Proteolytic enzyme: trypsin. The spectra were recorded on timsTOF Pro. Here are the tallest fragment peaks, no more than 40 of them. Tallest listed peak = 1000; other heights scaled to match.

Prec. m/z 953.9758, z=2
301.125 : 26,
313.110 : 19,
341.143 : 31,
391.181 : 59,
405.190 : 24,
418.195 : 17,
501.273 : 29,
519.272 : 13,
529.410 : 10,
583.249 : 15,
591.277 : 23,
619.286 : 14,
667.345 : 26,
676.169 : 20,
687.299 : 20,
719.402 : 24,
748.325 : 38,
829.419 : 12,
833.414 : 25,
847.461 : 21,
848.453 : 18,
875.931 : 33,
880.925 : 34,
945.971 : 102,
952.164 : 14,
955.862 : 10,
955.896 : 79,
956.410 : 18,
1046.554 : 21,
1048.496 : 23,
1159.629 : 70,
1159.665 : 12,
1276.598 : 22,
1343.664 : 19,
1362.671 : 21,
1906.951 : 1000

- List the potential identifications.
  GVNESNFLAQQSLKDEK 99%

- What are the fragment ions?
  391.181: y3
501.273: y4-H2O
519.272: y4
583.249: b6-H2O
719.402: y6
748.325: b7
847.461: y7
875.931: y15²⁺
880.925: b16²⁺
1046.554: y9
1159.629: y10
1906.951: precursor

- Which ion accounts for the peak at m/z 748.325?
  m/z: 748.325 | Ion: b7 | Description: the first 7 residues (GVNESNF), charge 1+